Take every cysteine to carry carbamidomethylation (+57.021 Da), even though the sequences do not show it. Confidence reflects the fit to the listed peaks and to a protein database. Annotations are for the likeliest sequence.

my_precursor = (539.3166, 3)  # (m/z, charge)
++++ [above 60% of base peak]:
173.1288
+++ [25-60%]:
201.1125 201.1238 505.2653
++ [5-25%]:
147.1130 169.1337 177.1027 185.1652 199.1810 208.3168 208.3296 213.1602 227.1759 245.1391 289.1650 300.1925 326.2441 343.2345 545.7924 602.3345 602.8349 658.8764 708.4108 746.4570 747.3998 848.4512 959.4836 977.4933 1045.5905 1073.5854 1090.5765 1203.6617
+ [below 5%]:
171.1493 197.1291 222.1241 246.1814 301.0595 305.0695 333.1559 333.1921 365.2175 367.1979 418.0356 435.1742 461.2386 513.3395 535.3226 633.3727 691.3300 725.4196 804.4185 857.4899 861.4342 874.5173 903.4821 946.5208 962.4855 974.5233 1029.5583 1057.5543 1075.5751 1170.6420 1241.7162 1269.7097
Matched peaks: y1 at 147.11 | int PV-CO at 169.13 | a2 at 173.13 | int VI-CO at 185.17 | int PV at 197.13 | int IL-CO at 199.18 | b2 at 201.12 | int VI at 213.16 | int IL at 227.18 | y2 at 246.18 | b3 at 300.19 | int VIL at 326.24 | y3 at 343.23 | y5 at 513.34 | y10++ at 545.79 | y11++ at 602.33 | y11++ M+1 at 602.83 | y12++ at 658.88 | y13++ at 708.41 | y7 at 725.42 | y9-H2O at 959.48 | y9 at 977.49 | y10 at 1090.58 | y11 at 1203.66
Rank 1: TVVILIETPDGIPVK, carrying a sodium ion in place of a proton (+21.982 Da) at an undetermined site, 90%
From protein: Complement C3 (C3, P01027) | Species: Mus musculus | Precursor neutral mass: 1614.928 Da

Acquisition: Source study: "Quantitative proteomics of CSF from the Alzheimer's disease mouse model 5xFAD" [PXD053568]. The biological source of the sample is Mus musculus. Conditions of this sample: material: cerebrospinal fluid. The digest was prepared with trypsin. Mass spectrometer Q Exactive HF, fragmentation HCD.